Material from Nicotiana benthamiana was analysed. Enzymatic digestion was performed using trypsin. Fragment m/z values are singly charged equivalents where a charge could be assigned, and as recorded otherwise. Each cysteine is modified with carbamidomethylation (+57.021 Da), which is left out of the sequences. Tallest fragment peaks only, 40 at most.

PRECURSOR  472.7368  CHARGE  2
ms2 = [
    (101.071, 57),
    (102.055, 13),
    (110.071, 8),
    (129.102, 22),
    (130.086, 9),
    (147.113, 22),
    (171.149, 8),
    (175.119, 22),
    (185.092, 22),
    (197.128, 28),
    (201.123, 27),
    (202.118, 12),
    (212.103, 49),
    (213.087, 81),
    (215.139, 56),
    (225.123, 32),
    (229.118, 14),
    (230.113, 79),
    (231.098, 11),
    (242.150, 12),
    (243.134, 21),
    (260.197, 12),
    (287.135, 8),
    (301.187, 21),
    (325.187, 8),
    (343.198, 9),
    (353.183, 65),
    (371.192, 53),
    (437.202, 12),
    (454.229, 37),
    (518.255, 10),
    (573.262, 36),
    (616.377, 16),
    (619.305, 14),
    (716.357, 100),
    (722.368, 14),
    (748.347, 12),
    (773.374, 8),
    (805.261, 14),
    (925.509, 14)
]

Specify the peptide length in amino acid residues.
It contains 8 residues.

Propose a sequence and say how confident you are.
VEPTEVDR
P(correct): 99%

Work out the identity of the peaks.
102.06 E immonium, 175.12 y1, 201.12 a2, 229.12 b2, 518.26 y4, 619.31 y5, 716.36 y6

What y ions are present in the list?
y1, y4, y5 and y6.

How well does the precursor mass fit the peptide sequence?
The deviation from the calculated m/z of 472.7378 is -2.1 ppm.